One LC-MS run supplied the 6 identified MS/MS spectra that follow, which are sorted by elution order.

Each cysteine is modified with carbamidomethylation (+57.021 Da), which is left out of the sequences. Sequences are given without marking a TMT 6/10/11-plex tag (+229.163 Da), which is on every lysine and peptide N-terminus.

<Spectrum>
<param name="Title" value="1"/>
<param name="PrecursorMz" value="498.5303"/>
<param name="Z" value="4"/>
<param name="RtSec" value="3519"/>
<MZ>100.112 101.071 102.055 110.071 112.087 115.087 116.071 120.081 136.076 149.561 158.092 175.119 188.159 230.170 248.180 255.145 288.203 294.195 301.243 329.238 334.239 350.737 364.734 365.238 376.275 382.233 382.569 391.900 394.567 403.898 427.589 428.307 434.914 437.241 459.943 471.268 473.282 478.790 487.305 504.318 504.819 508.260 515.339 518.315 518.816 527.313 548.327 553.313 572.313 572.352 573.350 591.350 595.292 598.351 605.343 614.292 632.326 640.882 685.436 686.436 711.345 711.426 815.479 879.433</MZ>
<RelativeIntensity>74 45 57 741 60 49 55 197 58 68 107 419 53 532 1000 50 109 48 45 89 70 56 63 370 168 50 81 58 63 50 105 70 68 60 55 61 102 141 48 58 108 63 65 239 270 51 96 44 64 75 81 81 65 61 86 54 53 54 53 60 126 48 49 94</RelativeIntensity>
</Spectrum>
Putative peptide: RASALIDRPAPYFER
Certainty: 90%
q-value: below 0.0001
Ion assignments: 175.119 = y1, 614.292 = y4, 711.345 = y5, 879.433 = y7, 632.326 = y10²⁺, 364.734 = b5²⁺, 478.790 = b7²⁺, 640.882 = b10²⁺, 427.589 = b10³⁺, 459.943 = b11³⁺, 158.092 = y1-NH3, 527.313 = b3-NH3, 598.351 = b4-NH3, 711.426 = b5-NH3, 548.327 = b8-NH3²⁺, 102.055 = imm E, 112.087 = imm R-NH3, 120.081 = imm F, 136.076 = imm Y, 230.170 = intact tag

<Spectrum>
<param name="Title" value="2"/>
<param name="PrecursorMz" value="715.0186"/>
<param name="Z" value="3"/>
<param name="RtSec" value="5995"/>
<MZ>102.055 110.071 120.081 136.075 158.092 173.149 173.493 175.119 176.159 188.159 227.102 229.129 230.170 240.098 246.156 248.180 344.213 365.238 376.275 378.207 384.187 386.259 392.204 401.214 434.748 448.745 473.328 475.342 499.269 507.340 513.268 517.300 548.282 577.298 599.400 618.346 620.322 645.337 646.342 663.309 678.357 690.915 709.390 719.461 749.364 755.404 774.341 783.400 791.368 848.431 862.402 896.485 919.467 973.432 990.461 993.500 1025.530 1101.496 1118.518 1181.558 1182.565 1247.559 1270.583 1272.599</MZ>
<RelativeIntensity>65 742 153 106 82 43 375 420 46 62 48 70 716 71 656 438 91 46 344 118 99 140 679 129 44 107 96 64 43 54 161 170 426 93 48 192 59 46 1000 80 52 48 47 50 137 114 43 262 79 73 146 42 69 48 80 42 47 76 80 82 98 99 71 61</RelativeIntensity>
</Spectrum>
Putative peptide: GVMEHLEQQAQDFPER
Certainty: 99%
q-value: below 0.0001
Ion assignments: 175.119 = y1, 401.214 = y3, 548.282 = y4, 663.309 = y5, 791.368 = y6, 862.402 = y7, 990.461 = y8, 1118.518 = y9, 1247.559 = y10, 749.364 = y12²⁺, 386.259 = b2, 517.300 = b3, 646.342 = b4, 783.400 = b5, 392.204 = b5²⁺, 896.485 = b6, 448.745 = b6²⁺, 1025.530 = b7, 513.268 = b7²⁺, 577.298 = b8²⁺, 158.092 = y1-NH3, 384.187 = y3-NH3, 774.341 = y6-NH3, 973.432 = y8-NH3, 1101.496 = y9-NH3, 618.346 = a4, 755.404 = a5, 227.102 = internal-PE, 102.055 = imm E, 110.071 = imm H, 120.081 = imm F, 230.170 = intact tag
Another precursor seems to contribute: NFEEVAFDAR/2 at m/z 713.86, with 246.156 = y2, 620.322 = b3, 678.357 = y6, 848.431 = b5, 919.467 = b6, 1181.558 = b8

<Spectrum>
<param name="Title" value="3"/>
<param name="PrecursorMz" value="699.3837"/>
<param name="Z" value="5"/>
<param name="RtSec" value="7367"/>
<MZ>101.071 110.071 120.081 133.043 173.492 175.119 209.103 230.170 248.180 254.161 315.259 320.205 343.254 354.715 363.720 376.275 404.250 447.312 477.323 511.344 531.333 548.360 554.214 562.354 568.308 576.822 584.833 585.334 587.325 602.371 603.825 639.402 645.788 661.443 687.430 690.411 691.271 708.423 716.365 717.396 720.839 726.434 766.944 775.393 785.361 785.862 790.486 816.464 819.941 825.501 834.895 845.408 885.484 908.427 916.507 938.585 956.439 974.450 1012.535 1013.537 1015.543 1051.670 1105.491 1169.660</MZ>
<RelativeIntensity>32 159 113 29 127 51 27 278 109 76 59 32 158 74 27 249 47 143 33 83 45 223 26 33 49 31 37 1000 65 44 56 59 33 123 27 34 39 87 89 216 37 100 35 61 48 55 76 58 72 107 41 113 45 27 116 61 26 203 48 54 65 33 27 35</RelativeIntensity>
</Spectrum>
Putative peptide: IPAQSVILLHACAHNPTGVDPRPEQWK
Certainty: 99%
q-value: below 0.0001
Ion assignments: 376.275 = y1, 562.354 = y2, 690.411 = y3, 916.507 = y5, 1169.660 = y7, 585.334 = y7²⁺, 819.941 = y12²⁺, 343.254 = b1, 511.344 = b3, 639.402 = b4, 726.434 = b5, 825.501 = b6, 938.585 = b7, 1051.670 = b8, 766.944 = b12²⁺, 576.822 = y7-NH3²⁺, 708.423 = b5-H2O, 315.259 = a1, 209.103 = internal-HA, 254.161 = internal-PR, 101.071 = imm Q, 110.071 = imm H, 133.043 = imm C(cam), 230.170 = intact tag

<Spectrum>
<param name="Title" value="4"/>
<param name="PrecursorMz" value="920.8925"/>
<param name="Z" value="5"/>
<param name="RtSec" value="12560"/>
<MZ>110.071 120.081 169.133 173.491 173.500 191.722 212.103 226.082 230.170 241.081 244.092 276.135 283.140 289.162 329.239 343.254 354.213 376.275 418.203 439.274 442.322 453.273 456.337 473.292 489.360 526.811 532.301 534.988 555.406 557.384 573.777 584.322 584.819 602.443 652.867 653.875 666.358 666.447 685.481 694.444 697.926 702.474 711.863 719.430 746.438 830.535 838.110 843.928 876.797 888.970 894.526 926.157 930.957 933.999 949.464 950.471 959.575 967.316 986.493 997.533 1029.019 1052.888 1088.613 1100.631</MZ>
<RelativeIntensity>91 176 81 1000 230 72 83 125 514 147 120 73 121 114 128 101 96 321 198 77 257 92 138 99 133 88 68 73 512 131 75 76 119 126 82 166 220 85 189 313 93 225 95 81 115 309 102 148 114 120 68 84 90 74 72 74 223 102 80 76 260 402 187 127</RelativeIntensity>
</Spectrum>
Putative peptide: VLIFQEENEIPANVFVKDPVSSPAEGKEELADENR
Certainty: 90%
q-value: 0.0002
Ion assignments: 289.162 = y2, 418.203 = y3, 843.928 = y13²⁺, 930.957 = y15²⁺, 1029.019 = y17²⁺, 876.797 = y20³⁺, 1052.888 = y25³⁺, 329.239 = b1, 442.322 = b2, 555.406 = b3, 702.474 = b4, 830.535 = b5, 959.575 = b6, 1088.613 = b7, 283.140 = internal-PAN, 719.430 = internal-FVKD, 120.081 = imm F, 230.170 = intact tag

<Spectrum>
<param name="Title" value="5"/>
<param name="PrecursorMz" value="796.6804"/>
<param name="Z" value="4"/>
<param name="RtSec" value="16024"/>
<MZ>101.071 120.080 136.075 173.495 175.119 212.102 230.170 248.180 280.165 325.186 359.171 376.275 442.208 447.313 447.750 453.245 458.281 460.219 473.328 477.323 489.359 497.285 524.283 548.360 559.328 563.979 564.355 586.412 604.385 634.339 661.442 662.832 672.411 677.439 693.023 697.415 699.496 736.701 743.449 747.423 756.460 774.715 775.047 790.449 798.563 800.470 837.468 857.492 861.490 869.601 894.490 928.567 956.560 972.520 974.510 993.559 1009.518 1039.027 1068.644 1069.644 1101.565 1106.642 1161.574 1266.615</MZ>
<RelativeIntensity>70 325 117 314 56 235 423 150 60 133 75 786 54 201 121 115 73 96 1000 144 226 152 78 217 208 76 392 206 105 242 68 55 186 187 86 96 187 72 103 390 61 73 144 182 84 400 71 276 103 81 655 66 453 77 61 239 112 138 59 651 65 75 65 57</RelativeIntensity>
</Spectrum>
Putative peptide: DLTIQPSFQLPFNTYTVQAGEDLK
Certainty: 90%
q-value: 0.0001
Ion assignments: 376.275 = y1, 489.359 = y2, 604.385 = y3, 790.449 = y5, 861.490 = y6, 458.281 = b2, 559.328 = b3, 672.411 = b4, 800.470 = b5, 972.520 = y7-NH3, 359.171 = internal-PFN, 460.219 = internal-QPSF, 101.071 = imm Q, 120.080 = imm F, 136.075 = imm Y, 230.170 = intact tag
Another precursor seems to contribute: VTIAQGGVLPNIQAVLLPK/3 at m/z 797.17, with 473.328 = y2, 586.412 = y3, 699.496 = y4, 798.563 = y5, 869.601 = y6

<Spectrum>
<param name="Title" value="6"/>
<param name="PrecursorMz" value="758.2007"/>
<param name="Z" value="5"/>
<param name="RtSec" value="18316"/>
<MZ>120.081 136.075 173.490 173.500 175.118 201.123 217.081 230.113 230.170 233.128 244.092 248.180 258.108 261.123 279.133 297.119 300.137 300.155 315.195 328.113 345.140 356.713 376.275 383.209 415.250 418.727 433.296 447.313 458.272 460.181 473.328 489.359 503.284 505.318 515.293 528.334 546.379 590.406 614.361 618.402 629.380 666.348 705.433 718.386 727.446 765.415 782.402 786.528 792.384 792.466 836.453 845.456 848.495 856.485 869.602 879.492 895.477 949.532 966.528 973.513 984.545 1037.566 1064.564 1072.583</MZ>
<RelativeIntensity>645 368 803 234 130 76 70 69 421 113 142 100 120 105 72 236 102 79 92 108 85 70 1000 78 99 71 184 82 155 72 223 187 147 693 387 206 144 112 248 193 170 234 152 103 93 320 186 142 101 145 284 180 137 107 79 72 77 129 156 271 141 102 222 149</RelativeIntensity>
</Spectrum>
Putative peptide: GQLTTDQVFPYPSVLNEDQTQVLQELVGPVSR
Certainty: 90%
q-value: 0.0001
Ion assignments: 175.118 = y1, 458.272 = y4, 515.293 = y5, 614.361 = y6, 727.446 = y7, 856.485 = y8, 984.545 = y9, 415.250 = b2, 528.334 = b3, 629.380 = b4, 845.456 = b6, 973.513 = b7, 1072.583 = b8, 966.528 = y9-H2O, 345.140 = internal-TDQ, 120.081 = imm F, 136.075 = imm Y, 230.170 = intact tag

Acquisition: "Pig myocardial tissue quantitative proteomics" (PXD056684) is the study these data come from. Taxonomy: Sus scrofa domesticus. The study asks how low cumulative doses of doxorubicin affect the myocardium of pigs with pre-existing left ventricular pressure overload from aortic banding. Sixteen pigs were split into control, doxorubicin, banding and banding plus doxorubicin groups, and the heart tissue was analysed by TMT10plex quantitative proteomics, with groups mixed within each multiplex run. Recorded for this sample: strain: Large White; material: myocardial tissue. The protease here was trypsin. Recorded with HCD fragmentation (instrument: Orbitrap Fusion).